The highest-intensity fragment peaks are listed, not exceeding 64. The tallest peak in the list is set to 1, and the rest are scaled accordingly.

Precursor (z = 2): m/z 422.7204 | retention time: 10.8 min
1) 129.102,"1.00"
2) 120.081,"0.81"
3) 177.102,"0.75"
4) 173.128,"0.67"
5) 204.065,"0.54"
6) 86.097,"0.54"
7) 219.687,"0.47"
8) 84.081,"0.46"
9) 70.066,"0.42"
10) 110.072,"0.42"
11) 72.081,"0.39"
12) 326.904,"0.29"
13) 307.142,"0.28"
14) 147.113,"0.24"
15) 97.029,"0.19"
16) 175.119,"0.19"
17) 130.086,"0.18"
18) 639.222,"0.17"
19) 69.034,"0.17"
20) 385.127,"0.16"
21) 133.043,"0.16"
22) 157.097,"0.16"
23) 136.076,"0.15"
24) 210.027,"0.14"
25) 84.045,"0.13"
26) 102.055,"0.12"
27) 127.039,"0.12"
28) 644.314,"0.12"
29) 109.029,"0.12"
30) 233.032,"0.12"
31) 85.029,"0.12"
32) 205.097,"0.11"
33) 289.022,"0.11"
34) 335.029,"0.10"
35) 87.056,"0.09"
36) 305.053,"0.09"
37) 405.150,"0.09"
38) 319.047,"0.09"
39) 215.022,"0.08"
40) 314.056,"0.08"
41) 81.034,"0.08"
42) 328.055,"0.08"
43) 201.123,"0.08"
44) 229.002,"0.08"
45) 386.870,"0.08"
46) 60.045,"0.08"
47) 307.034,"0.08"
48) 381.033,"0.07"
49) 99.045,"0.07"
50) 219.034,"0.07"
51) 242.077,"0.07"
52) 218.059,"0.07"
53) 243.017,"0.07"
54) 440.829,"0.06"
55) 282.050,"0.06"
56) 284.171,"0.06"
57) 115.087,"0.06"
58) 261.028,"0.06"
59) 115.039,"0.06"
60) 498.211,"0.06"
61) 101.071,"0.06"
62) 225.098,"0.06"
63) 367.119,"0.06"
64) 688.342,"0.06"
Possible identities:
  SLC[+57.0215]SHIK	very low
Precursor neutral mass: 843.426 Da
Matched peaks: a1 (60.045); imm. K-NH3 (84.081); imm. L/I (86.097); imm. H (110.072); y1-H2O (129.102); y1-NH3 (130.086); imm. C(cam) (133.043); y1 (147.113); a2 (173.128); b2 (201.123); y5 (644.314)

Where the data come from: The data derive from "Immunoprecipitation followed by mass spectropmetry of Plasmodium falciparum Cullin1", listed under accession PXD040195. The sample comes from Plasmodium falciparum 3D7. Enzyme: trypsin. Acquisition details: instrument Q Exactive HF, fragmentation HCD.